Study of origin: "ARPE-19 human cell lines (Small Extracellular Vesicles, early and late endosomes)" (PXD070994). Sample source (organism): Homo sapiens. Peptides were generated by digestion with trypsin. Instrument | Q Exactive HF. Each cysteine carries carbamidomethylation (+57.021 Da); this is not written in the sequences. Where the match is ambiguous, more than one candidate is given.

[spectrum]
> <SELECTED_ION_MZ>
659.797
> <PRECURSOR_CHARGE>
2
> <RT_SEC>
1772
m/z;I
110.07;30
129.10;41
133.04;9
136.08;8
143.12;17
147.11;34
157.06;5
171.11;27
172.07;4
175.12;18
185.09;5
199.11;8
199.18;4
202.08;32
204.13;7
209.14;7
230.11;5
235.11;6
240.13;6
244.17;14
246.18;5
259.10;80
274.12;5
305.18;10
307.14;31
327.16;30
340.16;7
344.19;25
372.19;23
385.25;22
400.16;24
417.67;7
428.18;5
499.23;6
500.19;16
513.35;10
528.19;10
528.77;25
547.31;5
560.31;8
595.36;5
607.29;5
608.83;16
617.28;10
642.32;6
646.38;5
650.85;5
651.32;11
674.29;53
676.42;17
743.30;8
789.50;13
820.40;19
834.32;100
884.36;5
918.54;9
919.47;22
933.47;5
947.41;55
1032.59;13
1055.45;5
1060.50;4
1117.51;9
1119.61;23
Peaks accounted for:
y1: 147.11
y2: 307.14
y6: 617.28
y7: 674.29
y8: 834.32
y8(2+): 417.67
y9: 947.41
y10: 1060.50
y11: 1117.51
b2: 202.08
b3: 259.10
b4: 372.19
y1-H2O: 129.10
a4: 344.19
GL-CO internal: 143.12
GL internal: 171.11
NG internal: 172.07
IC internal: 274.12
Imm-C(cam): 133.04
Peptide: SNGLICGGN(-nh3)GVCK
How sure: likely, 70%
Other possibilities: none of these (unlikely, 30%)
Observed mass: 1317.579 Da